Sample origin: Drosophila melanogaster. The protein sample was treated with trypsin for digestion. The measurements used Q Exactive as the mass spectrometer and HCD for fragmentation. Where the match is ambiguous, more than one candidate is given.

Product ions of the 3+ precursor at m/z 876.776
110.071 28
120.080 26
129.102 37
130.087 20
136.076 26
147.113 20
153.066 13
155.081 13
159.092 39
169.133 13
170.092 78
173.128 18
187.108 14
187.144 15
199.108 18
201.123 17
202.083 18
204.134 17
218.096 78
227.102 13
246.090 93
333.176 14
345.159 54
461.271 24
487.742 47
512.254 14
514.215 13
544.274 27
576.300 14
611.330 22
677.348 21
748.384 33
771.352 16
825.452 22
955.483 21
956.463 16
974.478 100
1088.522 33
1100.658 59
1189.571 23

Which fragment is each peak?
| m/z | ion |
|---|---|
| 147.11 | y1 |
| 204.13 | y2 |
| 333.18 | y3 |
| 461.27 | y4 |
| 576.30 | y5 |
| 677.35 | y6 |
| 748.38 | y7 |
| 974.48 | y9 |
| 487.74 | y9^2 |
| 1088.52 | y10 |
| 1189.57 | y11 |
| 246.09 | b2 |
| 345.16 | b3 |
| 955.48 | b8 |
| 129.10 | y1-H2O |
| 130.09 | y1-NH3 |
| 187.11 | y2-NH3 |
| 956.46 | y9-H2O |
| 218.10 | a2 |
| 173.13 | internal IS-CO |
| 199.11 | internal PE-CO |
| 201.12 | internal IS |
| 202.08 | internal SN |
| 227.10 | internal PE |
| 514.22 | internal PEATD |
| 110.07 | imm(H) |
| 120.08 | imm(F) |

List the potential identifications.
NMVFNLHVGISNLTNPEATDKEGK
Assignment confidence: high

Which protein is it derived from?
FACT complex subunit spt16 (dre4, Q8IRG6), residues 375 to 398.

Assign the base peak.
Assignment for m/z 974.478: y9, i.e. the last 9 residues (PEATDKEGK), charge 1+.

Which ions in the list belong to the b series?
b2, b3 and b8.

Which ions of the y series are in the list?
y1, y2, y3, y4, y5, y6, y7, y9, y10 and y11.